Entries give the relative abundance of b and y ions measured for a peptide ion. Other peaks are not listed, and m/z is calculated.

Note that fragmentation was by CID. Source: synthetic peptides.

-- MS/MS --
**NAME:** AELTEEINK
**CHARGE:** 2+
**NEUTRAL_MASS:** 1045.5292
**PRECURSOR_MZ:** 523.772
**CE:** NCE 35
Peak m/z	Relative intensity	assignment
201.087	46	b_2
261.156	10	y_2
314.171	22	b_3
374.240	8	y_3
415.219	24	b_4
423.732	33	y_7^2+
488.253	5	y_8^2+
503.282	16	y_4
544.261	4	b_5
632.325	32	y_5
673.304	7	b_6
733.373	75	y_6
786.388	9	b_7
846.457	100	y_7
900.431	6	b_8

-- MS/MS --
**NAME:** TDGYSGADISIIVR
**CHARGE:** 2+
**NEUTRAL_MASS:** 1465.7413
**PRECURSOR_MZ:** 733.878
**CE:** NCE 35
Peak m/z	Relative intensity	assignment
217.082	2	b_2
274.103	15	b_3
387.271	22	y_3
437.167	11	b_4
472.282	1	y_9^2+
500.355	15	y_4
515.798	3	y_10^2+
524.199	7	b_5
581.220	3	b_6
587.388	49	y_5
625.841	11	y_12^2+
652.257	8	b_7
683.354	2	y_13^2+
700.472	20	y_6
767.284	10	b_8
815.499	44	y_7
880.368	15	b_9
886.536	20	y_8
943.557	63	y_9
967.400	6	b_10
1030.589	100	y_10
1080.484	8	b_11
1193.568	9	b_12
1250.674	7	y_12
1292.637	4	b_13

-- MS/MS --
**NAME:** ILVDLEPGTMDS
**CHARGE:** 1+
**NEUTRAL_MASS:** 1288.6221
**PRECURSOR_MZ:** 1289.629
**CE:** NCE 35
Peak m/z	Relative intensity	assignment
607.239	100	y_6
683.397	6	b_6
736.282	4	y_7
837.472	2	b_8
938.519	11	b_9
964.393	1	y_9
1063.461	2	y_10
1069.560	20	b_10
1184.587	17	b_11

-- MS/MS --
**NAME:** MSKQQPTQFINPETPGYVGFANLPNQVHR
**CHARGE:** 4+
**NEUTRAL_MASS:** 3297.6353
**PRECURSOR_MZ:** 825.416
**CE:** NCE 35
Peak m/z	Relative intensity	assignment
327.178	2	y_5^2+
375.704	3	y_6^2+
465.229	1	b_8^2+
475.233	3	b_4
524.786	1	y_9^2+
538.763	2	b_9^2+
539.305	3	y_4
556.958	4	y_15^3+
590.641	1	y_16^3+
595.305	8	b_10^2+
603.292	10	b_5
626.831	2	y_11^2+
652.327	14	b_11^2+
653.348	5	y_5
666.006	33	y_18^3+
676.365	2	y_12^2+
700.345	2	b_6
700.853	7	b_12^2+
704.020	16	y_19^3+
741.715	1	y_20^3+
750.401	15	y_6
757.897	3	y_13^2+
765.375	4	b_13^2+
786.408	5	y_14^2+
790.738	4	y_21^3+
801.392	3	b_7
815.898	4	b_14^2+
834.934	18	y_15^2+
863.485	3	y_7
864.425	2	b_15^2+
867.107	1	y_23^3+
885.458	19	y_16^2+
899.458	26	y_24^3+
929.451	5	b_8
942.144	1	y_25^3+
949.979	6	y_17^2+
974.467	2	b_17^2+
977.528	4	y_8
998.505	100	y_18^2+
1024.001	2	b_18^2+
1027.528	4	y_27^3+
1048.565	4	y_9
1052.512	1	b_19^2+
1055.527	55	y_19^2+
1056.539	33	y_28^3+
1076.519	4	b_9
1112.069	6	y_20^2+
1126.046	1	b_20^2+
1185.603	4	y_21^2+
1189.603	6	b_10
1218.586	1	b_22^2+
1252.655	2	y_11
1303.646	7	b_11

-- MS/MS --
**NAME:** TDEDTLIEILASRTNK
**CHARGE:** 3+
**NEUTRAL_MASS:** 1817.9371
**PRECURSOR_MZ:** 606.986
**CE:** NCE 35
Peak m/z	Relative intensity	assignment
217.082	5	b_2
346.124	2	b_3
451.775	1	y_8^2+
461.151	2	b_4
516.296	2	y_9^2+
518.305	1	y_4
562.199	2	b_5
572.838	9	y_10^2+
629.380	7	y_11^2+
675.283	2	b_6
676.374	2	y_6
679.904	13	y_12^2+
729.378	1	b_13^2+
737.417	25	y_13^2+
779.902	3	b_14^2+
788.367	11	b_7
789.458	10	y_7
801.938	100	y_14^2+
836.923	6	b_15^2+
859.452	15	y_15^2+

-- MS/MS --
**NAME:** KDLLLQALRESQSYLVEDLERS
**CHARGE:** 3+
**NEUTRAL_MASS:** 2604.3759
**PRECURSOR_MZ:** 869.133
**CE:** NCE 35
Peak m/z	Relative intensity	assignment
262.151	3	y_2
357.213	6	b_3
391.194	5	y_3
424.211	2	y_7^2+
470.297	8	b_4
504.278	31	y_4
526.335	5	b_9^2+
583.381	11	b_5
590.856	5	b_10^2+
619.305	27	y_5
634.372	8	b_11^2+
669.830	2	y_11^2+
698.401	24	b_12^2+
711.440	6	b_6
741.917	15	b_13^2+
748.347	60	y_6
782.477	6	b_7
823.449	55	b_14^2+
847.416	82	y_7
855.918	18	y_14^2+
879.991	48	b_15^2+
895.561	6	b_8
912.460	23	y_15^2+
929.525	66	b_16^2+
947.979	40	y_16^2+
960.500	55	y_8
994.047	26	b_17^2+
1012.008	64	y_17^2+
1051.662	37	b_9
1068.550	89	y_18^2+
1108.102	13	b_19^2+
1123.563	19	y_9
1125.092	32	y_19^2+
1172.623	18	b_20^2+
1180.705	3	b_10
1181.634	55	y_20^2+
1210.595	26	y_10
1239.148	100	y_21^2+
1250.674	2	b_21^2+
1267.737	3	b_11
1338.654	3	y_11
1395.795	3	b_12
1425.686	3	y_12
1554.728	2	y_13

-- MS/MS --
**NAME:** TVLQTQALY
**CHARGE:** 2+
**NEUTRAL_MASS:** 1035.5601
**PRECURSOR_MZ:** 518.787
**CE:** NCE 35
Peak m/z	Relative intensity	assignment
182.081	100	y_1
201.123	43	b_2
295.165	10	y_2
314.207	23	b_3
442.266	10	b_4
494.261	28	y_4
595.309	5	y_5
723.367	35	y_6
742.409	8	b_7
836.451	53	y_7
855.493	80	b_8

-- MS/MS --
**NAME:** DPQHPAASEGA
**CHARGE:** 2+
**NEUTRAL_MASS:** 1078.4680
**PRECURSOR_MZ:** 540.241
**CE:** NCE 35
Peak m/z	Relative intensity	assignment
276.119	4	y_3
288.132	2	b_5^2+
341.146	2	b_3
359.169	3	b_7^2+
363.151	14	y_4
402.685	2	b_8^2+
434.188	11	y_5
467.207	36	b_9^2+
478.204	19	b_4
482.728	28	y_10^2+
495.717	100	b_10^2+
505.225	7	y_6
602.278	21	y_7
646.294	13	b_6
717.331	37	b_7
739.337	11	y_8
804.363	14	b_8
867.396	3	y_9
933.406	33	b_9
964.448	2	y_10
990.428	2	b_10

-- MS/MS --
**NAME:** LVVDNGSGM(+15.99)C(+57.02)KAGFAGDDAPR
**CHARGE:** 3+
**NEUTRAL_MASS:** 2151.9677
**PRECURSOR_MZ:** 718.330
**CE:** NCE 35
Peak m/z	Relative intensity	assignment
213.160	3	b_2
272.172	1	y_2
312.228	2	b_3
343.209	4	y_3
427.255	2	b_4
458.236	4	y_4
541.298	2	b_5
552.775	2	y_11^2+
573.263	3	y_5
598.320	1	b_6
624.789	4	b_12^2+
630.284	21	y_6
632.791	3	y_12^2+
653.300	1	b_13^2+
685.352	2	b_7
701.321	13	y_7
706.308	2	y_13^2+
734.819	7	y_14^2+
762.353	10	b_15^2+
778.335	7	y_15^2+
790.863	2	b_16^2+
806.846	15	y_16^2+
848.390	7	y_8
863.867	20	y_17^2+
889.408	2	b_9
905.411	9	y_9
921.381	37	y_18^2+
941.409	2	b_19^2+
970.915	100	y_19^2+
976.448	5	y_10
1020.449	2	y_20^2+

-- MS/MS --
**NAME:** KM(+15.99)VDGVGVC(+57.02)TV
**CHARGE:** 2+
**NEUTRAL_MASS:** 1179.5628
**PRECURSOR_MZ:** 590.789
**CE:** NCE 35
Peak m/z	Relative intensity	assignment
219.134	16	y_2
276.138	3	b_2
375.206	11	b_3
379.165	58	y_3
401.710	7	b_8^2+
478.233	16	y_4
481.725	9	b_9^2+
490.233	13	b_4
532.249	72	b_10^2+
535.254	37	y_5
547.254	4	b_5
634.323	3	y_6
646.323	82	b_6
691.344	11	y_7
703.344	9	b_7
802.413	100	b_8
806.371	13	y_8
905.440	4	y_9
962.443	39	b_9
1063.491	3	b_10